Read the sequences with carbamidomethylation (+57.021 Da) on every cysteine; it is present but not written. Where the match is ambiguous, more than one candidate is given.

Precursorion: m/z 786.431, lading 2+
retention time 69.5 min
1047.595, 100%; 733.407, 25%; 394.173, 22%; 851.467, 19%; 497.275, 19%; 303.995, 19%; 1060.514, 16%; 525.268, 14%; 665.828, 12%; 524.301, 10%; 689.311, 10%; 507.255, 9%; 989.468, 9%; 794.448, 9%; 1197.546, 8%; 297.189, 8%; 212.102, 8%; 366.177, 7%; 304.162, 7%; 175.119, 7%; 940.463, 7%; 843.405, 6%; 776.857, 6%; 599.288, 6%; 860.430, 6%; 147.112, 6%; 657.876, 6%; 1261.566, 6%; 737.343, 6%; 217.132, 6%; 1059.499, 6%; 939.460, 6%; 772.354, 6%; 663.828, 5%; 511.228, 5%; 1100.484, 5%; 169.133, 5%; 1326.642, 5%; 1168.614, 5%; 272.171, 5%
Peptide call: EAGPGLPVGPSLPQPR, 90%
Modified residues: none | Elemental formula: C70H114N20O21 | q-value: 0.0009 | Protein: Spectrin beta chain (SPTBN4, E1BLT3) | Location: 2334-2349 | Measured neutral mass: 1570.847 Da
Fragment annotation: 175.119: y1 | 212.102: GPG internal | 272.171: y2 | 394.173: b5-18 | 497.275: y4 | 507.255: b6-18 | 524.301: y10^2 | 525.268: b6 | 657.876: y13^2 | 794.448: y7 | 851.467: y8 | 1047.595: y10

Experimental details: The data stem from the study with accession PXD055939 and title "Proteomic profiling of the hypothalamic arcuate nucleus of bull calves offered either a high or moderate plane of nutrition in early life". This one is from Bos taurus. Conditions of this sample: material: hypothalamic arcuate nucleus. enzyme=trypsin. Spectra were acquired by HCD fragmentation; the instrument was Q Exactive HF.